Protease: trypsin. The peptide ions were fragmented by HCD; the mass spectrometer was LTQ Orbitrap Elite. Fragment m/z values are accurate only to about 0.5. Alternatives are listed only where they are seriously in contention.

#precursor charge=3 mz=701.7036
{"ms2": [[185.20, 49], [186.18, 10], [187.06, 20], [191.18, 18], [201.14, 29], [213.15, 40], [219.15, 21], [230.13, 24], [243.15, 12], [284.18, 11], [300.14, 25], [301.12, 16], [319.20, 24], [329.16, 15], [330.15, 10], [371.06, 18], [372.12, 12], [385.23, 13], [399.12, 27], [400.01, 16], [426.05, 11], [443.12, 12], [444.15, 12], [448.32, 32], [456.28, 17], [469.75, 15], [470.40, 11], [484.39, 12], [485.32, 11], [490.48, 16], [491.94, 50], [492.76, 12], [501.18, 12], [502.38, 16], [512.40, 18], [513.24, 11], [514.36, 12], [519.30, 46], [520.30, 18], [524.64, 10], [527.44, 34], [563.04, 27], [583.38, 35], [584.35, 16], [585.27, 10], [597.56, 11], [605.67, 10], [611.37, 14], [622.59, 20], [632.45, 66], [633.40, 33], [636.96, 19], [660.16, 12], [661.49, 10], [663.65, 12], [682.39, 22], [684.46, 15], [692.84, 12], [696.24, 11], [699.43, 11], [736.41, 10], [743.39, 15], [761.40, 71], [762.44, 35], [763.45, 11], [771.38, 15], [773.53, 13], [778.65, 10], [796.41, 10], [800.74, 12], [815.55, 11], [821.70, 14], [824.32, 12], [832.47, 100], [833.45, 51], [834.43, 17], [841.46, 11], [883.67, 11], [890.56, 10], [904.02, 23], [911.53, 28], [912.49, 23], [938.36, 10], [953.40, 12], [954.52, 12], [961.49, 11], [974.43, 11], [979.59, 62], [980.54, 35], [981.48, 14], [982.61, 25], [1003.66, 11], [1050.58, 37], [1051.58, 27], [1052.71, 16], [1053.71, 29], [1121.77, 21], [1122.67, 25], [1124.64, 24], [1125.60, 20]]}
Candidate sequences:
* VLADLAVNDAAAFAQ[Deamidated]LAETAK (prob. 0.98)
PTMs: deamidation on Q15
Calculated monoisotopic mass: 2102.0896 Da
Error: -0.3 ppm
Intensity explained: 54%
Bond coverage: 15 of 20
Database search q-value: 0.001
From protein: Large ribosomal subunit protein bL20 (rplT, B8I169)
Residues: 94-114
Taxon: Ruminiclostridium cellulolyticum
Marked peaks:
185.20	a2
201.14	y2-NH3
213.15	b2
284.18	b3
319.20	y3
448.32	y4
484.39	a5
491.94	b10²⁺
512.40	b5
519.30	y5
520.30	y5 iso1
527.44	b11²⁺
563.04	b12²⁺
583.38	b6
584.35	b6 iso1
632.45	y6
633.40	y6 iso1
682.39	b7
736.41	b15²⁺
743.39	y7-H2O
761.40	y7
762.44	y7 iso1
796.41	b8 or y16²⁺
832.47	y8
833.45	y8 iso1
911.53	b9
979.59	y9
980.54	y9 iso1
982.61	b10
1050.58	y10
1051.58	y10 iso1
1124.64	b12
1125.60	b12 iso1